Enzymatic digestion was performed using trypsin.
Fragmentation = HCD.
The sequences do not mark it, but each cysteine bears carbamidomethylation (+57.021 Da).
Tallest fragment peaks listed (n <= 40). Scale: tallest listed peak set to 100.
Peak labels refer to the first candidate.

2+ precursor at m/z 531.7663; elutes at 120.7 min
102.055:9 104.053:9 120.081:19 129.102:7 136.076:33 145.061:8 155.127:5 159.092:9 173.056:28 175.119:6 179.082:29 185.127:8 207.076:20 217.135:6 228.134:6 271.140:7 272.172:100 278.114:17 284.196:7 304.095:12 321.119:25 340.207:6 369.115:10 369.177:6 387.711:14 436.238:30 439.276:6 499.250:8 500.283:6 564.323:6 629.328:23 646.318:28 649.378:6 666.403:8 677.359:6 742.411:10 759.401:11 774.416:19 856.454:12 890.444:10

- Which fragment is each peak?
  102.055 -> E immonium | 136.076 -> Y immonium | 175.119 -> y1 | 179.082 -> a1 | 207.076 -> b1 | 228.134 -> int(NI) | 272.172 -> y2 | 304.095 -> b2-NH3 | 321.119 -> b2 | 500.283 -> y4 | 629.328 -> y5 | 742.411 -> y6 | 856.454 -> y7

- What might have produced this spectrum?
  1. [Carbamyl]-YNIELDPR | confident

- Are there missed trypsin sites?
  The peptide contains none.

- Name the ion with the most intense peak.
  m/z 272.172 represents y2, namely the last 2 residues (PR), charge 1+.